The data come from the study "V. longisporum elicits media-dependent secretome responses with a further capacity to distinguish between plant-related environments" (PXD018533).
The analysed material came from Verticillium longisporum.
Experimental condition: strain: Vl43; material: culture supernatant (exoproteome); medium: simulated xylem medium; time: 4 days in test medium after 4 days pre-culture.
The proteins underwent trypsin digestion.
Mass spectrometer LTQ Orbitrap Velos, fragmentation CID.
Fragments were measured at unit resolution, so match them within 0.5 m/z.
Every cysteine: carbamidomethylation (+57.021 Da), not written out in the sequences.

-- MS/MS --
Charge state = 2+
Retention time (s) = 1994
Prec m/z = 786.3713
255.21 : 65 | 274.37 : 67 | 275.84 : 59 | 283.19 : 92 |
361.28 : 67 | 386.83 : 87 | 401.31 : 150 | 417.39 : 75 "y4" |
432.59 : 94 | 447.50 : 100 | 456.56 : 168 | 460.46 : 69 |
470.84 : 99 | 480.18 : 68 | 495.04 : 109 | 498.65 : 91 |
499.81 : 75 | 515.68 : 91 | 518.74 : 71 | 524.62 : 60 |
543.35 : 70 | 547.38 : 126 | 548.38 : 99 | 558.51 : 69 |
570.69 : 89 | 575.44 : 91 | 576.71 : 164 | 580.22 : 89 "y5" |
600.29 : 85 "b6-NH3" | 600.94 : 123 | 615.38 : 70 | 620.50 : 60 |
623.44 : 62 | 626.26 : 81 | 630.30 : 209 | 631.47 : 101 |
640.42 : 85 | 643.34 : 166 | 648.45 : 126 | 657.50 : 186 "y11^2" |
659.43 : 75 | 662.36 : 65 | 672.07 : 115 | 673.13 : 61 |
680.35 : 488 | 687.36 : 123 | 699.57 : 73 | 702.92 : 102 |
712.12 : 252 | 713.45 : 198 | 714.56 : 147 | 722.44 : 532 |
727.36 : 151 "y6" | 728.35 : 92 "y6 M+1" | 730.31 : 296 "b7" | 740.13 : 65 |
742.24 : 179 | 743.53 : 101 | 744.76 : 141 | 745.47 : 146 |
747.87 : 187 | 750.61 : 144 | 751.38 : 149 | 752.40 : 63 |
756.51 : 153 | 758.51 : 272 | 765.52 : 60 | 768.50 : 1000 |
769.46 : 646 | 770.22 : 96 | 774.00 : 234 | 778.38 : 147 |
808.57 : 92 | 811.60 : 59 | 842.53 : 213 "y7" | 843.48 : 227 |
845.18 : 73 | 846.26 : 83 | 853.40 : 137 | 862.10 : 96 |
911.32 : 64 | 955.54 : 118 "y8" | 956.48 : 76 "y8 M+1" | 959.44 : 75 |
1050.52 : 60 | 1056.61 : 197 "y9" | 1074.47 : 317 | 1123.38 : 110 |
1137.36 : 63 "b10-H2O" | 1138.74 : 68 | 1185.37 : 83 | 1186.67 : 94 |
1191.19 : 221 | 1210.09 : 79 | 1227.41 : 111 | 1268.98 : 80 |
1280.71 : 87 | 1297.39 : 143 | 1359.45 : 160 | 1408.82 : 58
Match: GNSQETIDFYAAQK
Probability correct: 0.90
Modifications: none
Chemical formula: C68H102N18O25
Calculated monoisotopic mass: 1570.7264 Da
Matched intensity: 12%
Residues the ladder does not order: G1-S3, Q4-E5, A11-K14